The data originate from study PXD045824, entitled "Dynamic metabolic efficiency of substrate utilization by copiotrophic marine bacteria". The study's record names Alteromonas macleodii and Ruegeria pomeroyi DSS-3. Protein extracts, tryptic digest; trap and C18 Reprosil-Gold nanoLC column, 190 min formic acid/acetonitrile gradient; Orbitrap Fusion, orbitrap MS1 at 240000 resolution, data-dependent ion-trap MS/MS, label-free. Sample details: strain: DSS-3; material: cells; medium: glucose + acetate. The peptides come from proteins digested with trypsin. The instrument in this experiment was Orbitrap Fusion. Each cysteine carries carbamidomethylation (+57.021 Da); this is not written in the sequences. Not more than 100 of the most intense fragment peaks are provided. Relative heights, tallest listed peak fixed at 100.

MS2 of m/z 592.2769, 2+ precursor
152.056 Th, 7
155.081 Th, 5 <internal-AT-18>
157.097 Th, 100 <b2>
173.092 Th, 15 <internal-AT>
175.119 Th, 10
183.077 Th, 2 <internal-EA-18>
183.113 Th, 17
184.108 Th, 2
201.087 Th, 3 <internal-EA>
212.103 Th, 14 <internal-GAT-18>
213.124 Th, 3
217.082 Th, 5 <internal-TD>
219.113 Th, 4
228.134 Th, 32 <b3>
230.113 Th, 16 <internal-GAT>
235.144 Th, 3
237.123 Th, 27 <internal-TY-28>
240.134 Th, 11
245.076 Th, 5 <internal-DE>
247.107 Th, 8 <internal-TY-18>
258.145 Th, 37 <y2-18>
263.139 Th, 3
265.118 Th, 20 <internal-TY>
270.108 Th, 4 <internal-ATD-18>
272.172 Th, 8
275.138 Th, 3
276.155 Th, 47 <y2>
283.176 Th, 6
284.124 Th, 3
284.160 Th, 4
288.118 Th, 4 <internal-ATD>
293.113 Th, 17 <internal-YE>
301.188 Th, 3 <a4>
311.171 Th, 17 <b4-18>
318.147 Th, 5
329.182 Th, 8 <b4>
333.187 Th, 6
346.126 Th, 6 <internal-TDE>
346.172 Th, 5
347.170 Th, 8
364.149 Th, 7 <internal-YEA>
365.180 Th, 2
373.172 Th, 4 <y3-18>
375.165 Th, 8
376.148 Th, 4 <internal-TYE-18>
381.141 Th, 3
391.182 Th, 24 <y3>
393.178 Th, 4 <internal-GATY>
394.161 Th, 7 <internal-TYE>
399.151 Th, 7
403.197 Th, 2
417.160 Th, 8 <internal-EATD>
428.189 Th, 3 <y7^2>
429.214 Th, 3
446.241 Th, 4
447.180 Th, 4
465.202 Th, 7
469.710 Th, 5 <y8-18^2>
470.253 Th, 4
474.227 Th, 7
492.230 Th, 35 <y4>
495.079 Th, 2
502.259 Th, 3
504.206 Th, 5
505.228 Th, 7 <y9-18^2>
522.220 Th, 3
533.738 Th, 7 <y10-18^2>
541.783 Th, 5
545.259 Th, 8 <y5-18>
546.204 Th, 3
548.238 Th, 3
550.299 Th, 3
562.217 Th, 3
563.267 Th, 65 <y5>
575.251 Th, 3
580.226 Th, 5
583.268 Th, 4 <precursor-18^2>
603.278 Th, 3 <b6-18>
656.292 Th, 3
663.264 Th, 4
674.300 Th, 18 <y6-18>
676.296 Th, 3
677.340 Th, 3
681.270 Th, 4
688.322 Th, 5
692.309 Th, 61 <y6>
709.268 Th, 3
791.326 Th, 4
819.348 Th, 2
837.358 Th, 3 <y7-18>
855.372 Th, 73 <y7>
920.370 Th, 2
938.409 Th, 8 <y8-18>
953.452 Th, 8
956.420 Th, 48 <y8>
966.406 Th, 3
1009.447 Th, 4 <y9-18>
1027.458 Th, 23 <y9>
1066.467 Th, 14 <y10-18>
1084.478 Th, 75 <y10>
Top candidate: VGATYEATDEK (confident)
PTMs: none | Molecular formula: C50H78N12O21 | Calculated monoisotopic mass: 1182.5404 Da | Intensity explained: 79% | Bond coverage: 9 of 10 | Protein: Sulfur oxidation F protein (soxF, Q5LUQ2) | Neutral mass: 1182.539 Da | Residues whose order the peaks leave open: E10-K11